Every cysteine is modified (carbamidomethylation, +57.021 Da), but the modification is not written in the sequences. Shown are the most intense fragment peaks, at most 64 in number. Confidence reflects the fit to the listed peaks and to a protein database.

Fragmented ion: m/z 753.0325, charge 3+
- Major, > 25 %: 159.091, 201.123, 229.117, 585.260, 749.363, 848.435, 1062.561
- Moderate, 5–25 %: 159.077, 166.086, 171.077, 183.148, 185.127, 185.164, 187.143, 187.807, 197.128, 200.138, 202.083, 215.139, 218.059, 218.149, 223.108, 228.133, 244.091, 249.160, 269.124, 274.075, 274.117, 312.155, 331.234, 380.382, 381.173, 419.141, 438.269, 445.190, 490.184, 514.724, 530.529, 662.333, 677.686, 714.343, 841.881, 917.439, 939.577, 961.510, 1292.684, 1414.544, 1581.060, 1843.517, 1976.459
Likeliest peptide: DLTSWINSM(ox)MTLVSSDELAK
Chance of being right: 50%
Lower-ranked matches: DLTSWINSMM(ox)TLVSSDELAK (confidence 50%)
The doubt is over which residue is modified.
Precursor neutral mass: 2256.076 Da
Marked peaks for the first candidate:
159.091  imm W
185.127  int. LA
187.143  int. LT-CO
197.128  int. LT-H2O
200.138  y2-H2O
201.123  a2
202.083  int. NS
215.139  int. LT
218.149  y2
228.133  int. IN
229.117  b2
274.117  int. SW
312.155  b3-H2O
331.234  y3
419.141  int. SSDE
445.190  int. SDEL
585.260  b5-H2O
662.333  y6
714.343  y13++
749.363  y7
848.435  y8
917.439  b8
961.510  y9
1062.561  y10

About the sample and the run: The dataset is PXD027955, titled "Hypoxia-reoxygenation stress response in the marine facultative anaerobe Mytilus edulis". The sample originates from Mytilus edulis. Conditions of this sample: material: digestive gland mitochondria; extract: phosphoprotein enrichment; treatment: hypoxia-reoxygenation (10 min anoxia, 15 min reoxygenation). Enzyme used for proteolysis: trypsin. MS used: Q Exactive.